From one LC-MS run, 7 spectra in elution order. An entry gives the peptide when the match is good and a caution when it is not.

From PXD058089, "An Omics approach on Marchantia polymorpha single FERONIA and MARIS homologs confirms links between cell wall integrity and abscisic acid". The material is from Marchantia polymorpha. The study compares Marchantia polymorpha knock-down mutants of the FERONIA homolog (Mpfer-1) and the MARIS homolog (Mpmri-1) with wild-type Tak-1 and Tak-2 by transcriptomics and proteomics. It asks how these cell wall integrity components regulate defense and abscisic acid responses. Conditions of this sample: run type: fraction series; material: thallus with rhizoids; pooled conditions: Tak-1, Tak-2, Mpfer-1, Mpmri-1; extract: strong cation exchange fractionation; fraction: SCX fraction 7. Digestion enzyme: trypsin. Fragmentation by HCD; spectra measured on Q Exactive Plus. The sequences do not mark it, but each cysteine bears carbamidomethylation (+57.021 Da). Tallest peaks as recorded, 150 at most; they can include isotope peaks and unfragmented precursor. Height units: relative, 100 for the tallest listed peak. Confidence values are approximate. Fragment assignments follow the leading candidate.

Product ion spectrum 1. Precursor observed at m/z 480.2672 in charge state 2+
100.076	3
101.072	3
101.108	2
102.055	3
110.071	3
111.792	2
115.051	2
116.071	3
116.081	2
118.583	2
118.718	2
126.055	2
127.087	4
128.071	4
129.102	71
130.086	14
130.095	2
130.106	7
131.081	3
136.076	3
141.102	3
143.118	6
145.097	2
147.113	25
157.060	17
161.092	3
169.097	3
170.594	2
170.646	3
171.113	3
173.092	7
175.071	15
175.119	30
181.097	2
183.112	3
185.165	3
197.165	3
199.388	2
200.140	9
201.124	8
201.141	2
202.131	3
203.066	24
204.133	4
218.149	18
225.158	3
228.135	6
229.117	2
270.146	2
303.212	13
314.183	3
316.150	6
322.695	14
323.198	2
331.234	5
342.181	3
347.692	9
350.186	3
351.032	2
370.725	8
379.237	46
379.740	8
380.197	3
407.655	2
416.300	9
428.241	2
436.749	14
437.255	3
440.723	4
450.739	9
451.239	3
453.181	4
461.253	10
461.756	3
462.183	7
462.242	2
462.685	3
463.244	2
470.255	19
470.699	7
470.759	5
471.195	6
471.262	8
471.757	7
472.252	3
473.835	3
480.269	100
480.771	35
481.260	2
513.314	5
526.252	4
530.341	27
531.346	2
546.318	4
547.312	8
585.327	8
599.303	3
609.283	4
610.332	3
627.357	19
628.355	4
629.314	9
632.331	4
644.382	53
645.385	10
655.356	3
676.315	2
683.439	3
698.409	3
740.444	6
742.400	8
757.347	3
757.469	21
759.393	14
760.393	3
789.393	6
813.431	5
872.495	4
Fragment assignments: 175.119 (y1+ +R); 303.212 (y2+ +K); 416.300 (y3+ +L); 530.341 (y4+ +N); 644.382 (y5+ +N); 322.695 (y5++); 757.469 (y6+ +L); 379.237 (y6++); 872.495 (y7+ +D); 436.749 (y7++); 203.066 (b2+ +SD); 316.150 (b3+ +L); 513.314 (y4-NH3+); 627.357 (y5-NH3+); 314.183 (y5-NH3++); 740.444 (y6-NH3+); 370.725 (y6-NH3++); 428.241 (y7-NH3++); 175.071 (a2+); 471.757 (prec-NH3++); 480.269 (prec++); 200.140 (int(LN-CO)); 201.124 (int(DL-CO)); 228.135 (int(LN)); 229.117 (int(DL)); 101.108 (Imm-K); 201.141 (int(LN-CO) isotope); 323.198 (y5++ isotope); 379.740 (y6++ isotope); 480.771 (prec++ isotope); 531.346 (y4+ isotope); 628.355 (y5-NH3+ isotope); 645.385 (y5+ isotope)
Call: SDLNNLKR
Probability correct: 99%
Molecular formula: C39H70N14O14; Theoretical neutral mass: 958.5196 Da; Bonds covered: 7 of 7; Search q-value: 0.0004

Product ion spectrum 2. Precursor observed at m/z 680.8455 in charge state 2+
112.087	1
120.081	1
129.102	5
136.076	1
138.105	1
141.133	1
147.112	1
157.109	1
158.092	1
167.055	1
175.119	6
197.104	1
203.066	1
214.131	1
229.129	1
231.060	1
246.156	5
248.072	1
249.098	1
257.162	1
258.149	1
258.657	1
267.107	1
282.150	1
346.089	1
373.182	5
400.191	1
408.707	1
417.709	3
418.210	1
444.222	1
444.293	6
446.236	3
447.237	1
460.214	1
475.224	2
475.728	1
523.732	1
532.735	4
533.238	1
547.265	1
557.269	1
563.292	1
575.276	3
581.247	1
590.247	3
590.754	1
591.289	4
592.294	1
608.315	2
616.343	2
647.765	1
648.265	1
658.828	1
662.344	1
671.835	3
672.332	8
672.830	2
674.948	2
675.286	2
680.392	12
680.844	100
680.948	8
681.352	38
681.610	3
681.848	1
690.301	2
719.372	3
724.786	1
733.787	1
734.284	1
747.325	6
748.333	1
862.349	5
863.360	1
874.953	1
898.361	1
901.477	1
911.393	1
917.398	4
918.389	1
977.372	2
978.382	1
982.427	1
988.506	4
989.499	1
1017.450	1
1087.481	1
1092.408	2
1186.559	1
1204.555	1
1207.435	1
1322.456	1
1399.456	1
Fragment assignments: 175.119 (y1+ +R); 444.293 (y4+ +VAV); 901.477 (y9+); 988.506 (y10+ +S); 373.182 (b3+ +RTD); 460.214 (b4+ +S); 557.269 (b5+ +P); 917.398 (b9+); 1186.559 (b12+ +VAV); 157.109 (y1-H2O+); 158.092 (y1-NH3+); 257.162 (y2-NH3+); 671.835 (prec-H2O++); 672.332 (prec-NH3++); 680.844 (prec++); 112.087 (Imm-R-NH3); 672.830 (prec-NH3++ isotope); 681.352 (prec++ isotope); 681.848 (prec++ 2nd isotope)
Call: RTDSPTGSDVAVR
Probability correct: 99%
Molecular formula: C54H93N19O22; Theoretical neutral mass: 1359.6743 Da; Bonds covered: 5 of 12; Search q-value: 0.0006
Probably co-isolated: GRETFKDDDDDGDEAEAR (3+, m/z 680.95): 214.131 (b2+); 246.156 (y2+); 444.222 (b4+); 446.236 (y4+); 575.276 (y5+); 591.289 (b5+); 690.301 (y6+); 747.325 (y7+); 862.349 (y8+); 1092.408 (y10+); 1207.435 (y11+); 1322.456 (y12+)

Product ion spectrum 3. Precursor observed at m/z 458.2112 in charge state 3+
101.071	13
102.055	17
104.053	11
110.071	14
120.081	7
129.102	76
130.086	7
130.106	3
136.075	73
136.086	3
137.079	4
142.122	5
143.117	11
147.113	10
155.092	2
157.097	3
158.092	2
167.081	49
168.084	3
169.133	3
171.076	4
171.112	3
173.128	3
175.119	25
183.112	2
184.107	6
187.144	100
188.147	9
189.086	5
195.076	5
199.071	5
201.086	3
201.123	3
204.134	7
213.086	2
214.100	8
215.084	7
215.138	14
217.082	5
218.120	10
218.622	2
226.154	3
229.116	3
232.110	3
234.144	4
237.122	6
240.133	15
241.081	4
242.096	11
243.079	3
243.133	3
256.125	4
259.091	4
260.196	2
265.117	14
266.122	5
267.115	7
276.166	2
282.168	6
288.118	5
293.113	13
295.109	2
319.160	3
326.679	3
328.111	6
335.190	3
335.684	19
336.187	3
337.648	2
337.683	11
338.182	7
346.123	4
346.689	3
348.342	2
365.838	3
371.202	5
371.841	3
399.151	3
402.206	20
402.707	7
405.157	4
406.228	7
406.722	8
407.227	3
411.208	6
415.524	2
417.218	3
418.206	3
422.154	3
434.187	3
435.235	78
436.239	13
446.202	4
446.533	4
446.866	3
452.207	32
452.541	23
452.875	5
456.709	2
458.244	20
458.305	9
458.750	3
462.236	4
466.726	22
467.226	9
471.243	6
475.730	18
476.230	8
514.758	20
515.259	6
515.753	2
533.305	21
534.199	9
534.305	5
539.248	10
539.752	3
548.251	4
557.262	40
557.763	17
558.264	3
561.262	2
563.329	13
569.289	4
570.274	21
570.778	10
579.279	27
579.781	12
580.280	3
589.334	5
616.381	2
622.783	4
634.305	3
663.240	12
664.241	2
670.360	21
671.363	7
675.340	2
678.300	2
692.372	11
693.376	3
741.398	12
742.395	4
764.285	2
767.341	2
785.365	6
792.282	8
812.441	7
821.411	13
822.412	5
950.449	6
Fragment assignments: 175.119 (y1+ +R); 435.235 (y3+ +PY); 218.120 (y3++); 563.329 (y4+ +K); 282.168 (y4++); 692.372 (y5+ +E); 346.689 (y5++); 821.411 (y6+ +E); 411.208 (y6++); 950.449 (y7+ +E); 475.730 (y7++); 557.262 (y8++ +Y); 371.841 (y8+++); 622.783 (y9++ +M); 415.524 (y9+++); 158.092 (y1-NH3+); 418.206 (y3-NH3+); 675.340 (y5-NH3+); 337.683 (y5-H2O++); 402.206 (y6-H2O++); 466.726 (y7-H2O++); 242.096 (b2-H2O+); 243.079 (b2-NH3+); 405.157 (b3-H2O+); 534.199 (b4-H2O+); 663.240 (b5-H2O+); 792.282 (b6-H2O+); 101.071 (a1+); 232.110 (a2+); 452.207 (prec-H2O+++); 422.154 (int(YEE)); 102.055 (Imm-E); 104.053 (Imm-M); 136.075 (Imm-Y); 137.079 (Imm-Y isotope); 218.622 (y3++ isotope); 338.182 (y5-H2O++ isotope); 402.707 (y6-H2O++ isotope); 436.239 (y3+ isotope); 452.541 (prec-H2O+++ isotope); 452.875 (prec-H2O+++ 2nd isotope); 467.226 (y7-H2O++ isotope); 476.230 (y7++ isotope); 557.763 (y8++ isotope); 558.264 (y8++ 2nd isotope); 664.241 (b5-H2O+ isotope); 693.376 (y5+ isotope); 822.412 (y6+ isotope)
Call: QMYEEEKPYR
Probability correct: 99%
Molecular formula: C60H89N15O20S; Theoretical neutral mass: 1371.6129 Da; Bonds covered: 8 of 9; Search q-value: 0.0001

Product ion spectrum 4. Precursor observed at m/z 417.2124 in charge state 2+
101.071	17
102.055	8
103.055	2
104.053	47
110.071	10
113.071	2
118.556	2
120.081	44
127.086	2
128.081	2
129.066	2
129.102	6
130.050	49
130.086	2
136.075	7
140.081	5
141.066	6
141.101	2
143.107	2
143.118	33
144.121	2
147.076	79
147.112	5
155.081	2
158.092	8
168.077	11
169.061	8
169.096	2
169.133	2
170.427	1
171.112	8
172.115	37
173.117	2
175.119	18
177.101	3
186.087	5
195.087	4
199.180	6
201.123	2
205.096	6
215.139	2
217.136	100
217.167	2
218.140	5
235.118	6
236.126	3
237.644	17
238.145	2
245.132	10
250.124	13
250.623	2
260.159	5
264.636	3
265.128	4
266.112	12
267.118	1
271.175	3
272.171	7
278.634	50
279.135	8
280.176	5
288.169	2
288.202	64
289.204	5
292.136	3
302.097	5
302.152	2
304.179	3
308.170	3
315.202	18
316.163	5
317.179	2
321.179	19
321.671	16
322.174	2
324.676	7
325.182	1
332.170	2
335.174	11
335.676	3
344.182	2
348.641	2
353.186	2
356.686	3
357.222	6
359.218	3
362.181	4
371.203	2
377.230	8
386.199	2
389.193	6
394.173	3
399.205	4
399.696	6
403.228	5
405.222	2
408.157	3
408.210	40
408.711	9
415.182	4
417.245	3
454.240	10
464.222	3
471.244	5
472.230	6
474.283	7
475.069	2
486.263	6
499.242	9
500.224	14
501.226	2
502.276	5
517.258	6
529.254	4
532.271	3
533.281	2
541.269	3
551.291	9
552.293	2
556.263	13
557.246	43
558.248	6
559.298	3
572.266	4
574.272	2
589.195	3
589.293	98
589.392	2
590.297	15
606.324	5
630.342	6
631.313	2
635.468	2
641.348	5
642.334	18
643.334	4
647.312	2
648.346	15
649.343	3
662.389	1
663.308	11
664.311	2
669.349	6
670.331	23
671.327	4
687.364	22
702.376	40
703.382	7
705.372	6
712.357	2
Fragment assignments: 175.119 (y1+ +R); 288.202 (y2+ +L); 403.228 (y3+ +D); 532.271 (y4+ +E); 589.293 (y5+ +G); 702.376 (y6+ +L); 245.132 (b2+ +ML); 302.152 (b3+ +G); 158.092 (y1-NH3+); 271.175 (y2-NH3+); 386.199 (y3-NH3+); 572.266 (y5-NH3+); 217.136 (a2+); 408.210 (prec-H2O++); 302.097 (int(GED)); 415.182 (int(LGED)); 102.055 (Imm-E); 104.053 (Imm-M); 218.140 (a2+ isotope); 289.204 (y2+ isotope); 408.711 (prec-H2O++ isotope); 590.297 (y5+ isotope); 703.382 (y6+ isotope)
Call: MLGEDLR
Probability correct: 99%
Molecular formula: C34H60N10O12S; Theoretical neutral mass: 832.4113 Da; Bonds covered: 6 of 6; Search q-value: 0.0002
Probably co-isolated: FGLSDPAK (2+, m/z 417.72): 147.112 (y1+); 205.096 (b2+); 315.202 (y3+); 517.258 (y5+); 630.342 (y6+); 687.364 (y7+)

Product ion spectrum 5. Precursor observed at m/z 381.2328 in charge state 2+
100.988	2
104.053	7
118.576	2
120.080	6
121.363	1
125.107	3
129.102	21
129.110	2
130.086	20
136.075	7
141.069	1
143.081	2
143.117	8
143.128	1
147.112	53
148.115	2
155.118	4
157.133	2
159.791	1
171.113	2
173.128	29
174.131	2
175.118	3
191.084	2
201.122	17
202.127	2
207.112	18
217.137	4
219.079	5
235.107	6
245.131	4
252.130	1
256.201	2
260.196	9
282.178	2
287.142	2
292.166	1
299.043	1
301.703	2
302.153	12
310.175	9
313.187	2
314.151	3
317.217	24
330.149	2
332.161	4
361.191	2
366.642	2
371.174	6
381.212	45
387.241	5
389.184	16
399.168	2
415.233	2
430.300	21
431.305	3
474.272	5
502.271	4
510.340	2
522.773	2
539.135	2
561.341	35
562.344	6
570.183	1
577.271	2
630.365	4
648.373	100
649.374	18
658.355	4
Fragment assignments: 147.112 (y1+ +K); 260.196 (y2+ +I); 317.217 (y3+ +G); 430.300 (y4+ +L); 561.341 (y5+ +M); 648.373 (y6+ +S); 201.122 (b2+ +LS); 332.161 (b3+ +M); 502.271 (b5+ +LG); 129.102 (y1-H2O+); 130.086 (y1-NH3+); 630.365 (y6-H2O+); 314.151 (b3-H2O+); 173.128 (a2+); 474.272 (a5+); 143.117 (int(LG-CO)); 171.113 (int(LG)); 191.084 (int(SM-CO)); 217.137 (int(ML-CO)); 219.079 (int(SM)); 245.131 (int(ML)); 302.153 (int(MLG)); 389.184 (int(SMLG)); 415.233 (int(MLGI)); 104.053 (Imm-M); 148.115 (y1+ isotope); 174.131 (a2+ isotope); 202.127 (b2+ isotope); 431.305 (y4+ isotope); 562.344 (y5+ isotope); 649.374 (y6+ isotope)
Call: LSMLGIK
Probability correct: 75%
Alternative assignments: LSMLGLK - 20%

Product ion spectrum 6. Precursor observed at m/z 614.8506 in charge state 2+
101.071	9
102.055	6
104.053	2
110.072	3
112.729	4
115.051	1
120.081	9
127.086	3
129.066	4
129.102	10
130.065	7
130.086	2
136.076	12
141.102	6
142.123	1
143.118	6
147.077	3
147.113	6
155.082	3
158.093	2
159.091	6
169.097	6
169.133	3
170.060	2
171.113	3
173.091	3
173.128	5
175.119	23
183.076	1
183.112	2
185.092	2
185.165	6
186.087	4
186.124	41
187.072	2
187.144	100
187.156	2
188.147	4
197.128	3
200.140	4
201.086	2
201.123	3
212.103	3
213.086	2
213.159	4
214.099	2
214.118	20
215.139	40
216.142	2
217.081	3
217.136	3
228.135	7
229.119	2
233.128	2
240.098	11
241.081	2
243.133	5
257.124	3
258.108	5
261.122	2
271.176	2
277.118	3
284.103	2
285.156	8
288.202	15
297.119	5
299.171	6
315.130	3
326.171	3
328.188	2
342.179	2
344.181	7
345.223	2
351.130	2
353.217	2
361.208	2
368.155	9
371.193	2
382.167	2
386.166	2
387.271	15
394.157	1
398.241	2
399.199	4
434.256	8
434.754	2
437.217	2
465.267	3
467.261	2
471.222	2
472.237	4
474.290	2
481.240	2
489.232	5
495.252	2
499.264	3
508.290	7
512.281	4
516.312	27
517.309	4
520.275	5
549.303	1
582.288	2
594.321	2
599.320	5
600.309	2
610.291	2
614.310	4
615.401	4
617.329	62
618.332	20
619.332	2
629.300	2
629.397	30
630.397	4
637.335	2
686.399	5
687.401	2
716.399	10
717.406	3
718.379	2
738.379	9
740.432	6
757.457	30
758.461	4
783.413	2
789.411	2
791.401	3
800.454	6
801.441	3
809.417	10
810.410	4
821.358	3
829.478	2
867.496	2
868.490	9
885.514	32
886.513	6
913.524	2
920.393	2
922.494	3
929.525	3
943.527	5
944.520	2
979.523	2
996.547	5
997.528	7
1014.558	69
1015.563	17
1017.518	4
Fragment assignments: 175.119 (y1+ +R); 288.202 (y2+ +L); 387.271 (y3+ +V); 516.312 (y4+ +E); 629.397 (y5+ +L); 757.457 (y6+ +Q); 885.514 (y7+ +Q); 1014.558 (y8+ +E); 215.139 (b2+ +TL); 344.181 (b3+ +E); 472.237 (b4+ +Q); 158.093 (y1-NH3+); 271.176 (y2-NH3+); 740.432 (y6-NH3+); 867.496 (y7-H2O+); 868.490 (y7-NH3+); 434.256 (y7-H2O++); 996.547 (y8-H2O+); 997.528 (y8-NH3+); 499.264 (y8-NH3++); 197.128 (b2-H2O+); 326.171 (b3-H2O+); 582.288 (b5-H2O+); 187.144 (a2+); 185.165 (int(VL-CO)); 201.123 (int(EV-CO)); 213.159 (int(VL)); 229.119 (int(EV)); 240.098 (int(EQ-H2O)); 243.133 (int(LE)); 257.124 (int(QQ)); 258.108 (int(EQ)); 368.155 (int(EQQ-H2O)); 371.193 (int(LEQ)); 386.166 (int(EQQ)); 101.071 (Imm-Q); 102.055 (Imm-E); 188.147 (a2+ isotope); 216.142 (b2+ isotope); 434.754 (y7-H2O++ isotope); 630.397 (y5+ isotope); 758.461 (y6+ isotope); 886.513 (y7+ isotope); 1015.563 (y8+ isotope)
Call: TLEQQLEVLR
Probability correct: 99%
Molecular formula: C53H93N15O18; Theoretical neutral mass: 1227.6823 Da; Bonds covered: 8 of 9; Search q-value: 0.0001

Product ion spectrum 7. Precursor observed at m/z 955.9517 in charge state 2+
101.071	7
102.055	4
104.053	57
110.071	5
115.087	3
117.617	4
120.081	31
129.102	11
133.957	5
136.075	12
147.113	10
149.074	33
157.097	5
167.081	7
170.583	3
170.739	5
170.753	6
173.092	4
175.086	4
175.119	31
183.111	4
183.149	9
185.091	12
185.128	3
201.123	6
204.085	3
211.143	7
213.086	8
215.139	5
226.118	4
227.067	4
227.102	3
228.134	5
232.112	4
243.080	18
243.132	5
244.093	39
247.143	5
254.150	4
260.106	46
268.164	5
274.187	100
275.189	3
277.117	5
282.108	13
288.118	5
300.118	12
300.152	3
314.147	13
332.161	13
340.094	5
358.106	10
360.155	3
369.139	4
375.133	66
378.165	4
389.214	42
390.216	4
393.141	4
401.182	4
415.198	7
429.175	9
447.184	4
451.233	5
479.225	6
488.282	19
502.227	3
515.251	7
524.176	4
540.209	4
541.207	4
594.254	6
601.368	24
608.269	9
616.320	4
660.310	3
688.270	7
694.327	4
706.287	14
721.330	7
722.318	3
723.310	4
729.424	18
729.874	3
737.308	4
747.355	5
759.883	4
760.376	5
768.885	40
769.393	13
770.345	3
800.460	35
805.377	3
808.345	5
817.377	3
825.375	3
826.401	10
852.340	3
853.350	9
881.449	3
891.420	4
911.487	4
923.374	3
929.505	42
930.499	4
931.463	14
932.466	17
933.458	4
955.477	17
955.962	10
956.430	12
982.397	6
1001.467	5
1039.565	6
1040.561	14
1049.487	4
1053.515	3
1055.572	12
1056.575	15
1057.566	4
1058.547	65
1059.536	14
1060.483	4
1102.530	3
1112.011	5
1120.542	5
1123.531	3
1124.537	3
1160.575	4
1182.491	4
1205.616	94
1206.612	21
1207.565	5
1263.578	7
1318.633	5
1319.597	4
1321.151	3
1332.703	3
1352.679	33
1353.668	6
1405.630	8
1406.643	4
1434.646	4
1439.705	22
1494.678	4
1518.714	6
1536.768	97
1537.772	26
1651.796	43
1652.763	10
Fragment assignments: 175.119 (y1+ +R); 274.187 (y2+ +V); 389.214 (y3+ +D); 488.282 (y4+ +V); 601.368 (y5+ +L); 729.424 (y6+ +Q); 800.460 (y7+ +A); 929.505 (y8+ +E); 1058.547 (y9+ +E); 1205.616 (y10+ +F); 1352.679 (y11+ +F); 1439.705 (y12+ +S); 1536.768 (y13+ +P); 768.885 (y13++); 1651.796 (y14+ +D); 826.401 (y14++); 260.106 (b2+ +MQ); 375.133 (b3+ +D); 706.287 (b6+ +PSF); 853.350 (b7+ +F); 982.397 (b8+ +E); 911.487 (y8-H2O+); 759.883 (y13-H2O++); 760.376 (y13-NH3++); 243.080 (b2-NH3+); 358.106 (b3-NH3+); 541.207 (b5-H2O+); 688.270 (b6-H2O+); 232.112 (a2+); 157.097 (int(PS-CO)); 167.081 (int(PS-H2O)); 185.091 (int(PS)); 213.086 (int(DP)); 244.093 (int(QD)); 277.117 (int(FE)); 282.108 (int(DPS-H2O)); 300.118 (int(DPS)); 314.147 (int(PSF-H2O)); 332.161 (int(PSF)); 447.184 (int(DPSF)); 479.225 (int(PSFF)); 608.269 (int(PSFFE)); 101.071 (Imm-Q); 102.055 (Imm-E); 104.053 (Imm-M); 120.081 (Imm-F); 275.189 (y2+ isotope); 390.216 (y3+ isotope); 769.393 (y13++ isotope); 1206.612 (y10+ isotope); 1537.772 (y13+ isotope)
Call: MQDPSFFEEAQLVDVR
Probability correct: 99%
Molecular formula: C84H127N21O28S; Theoretical neutral mass: 1909.8880 Da; Bonds covered: 14 of 15; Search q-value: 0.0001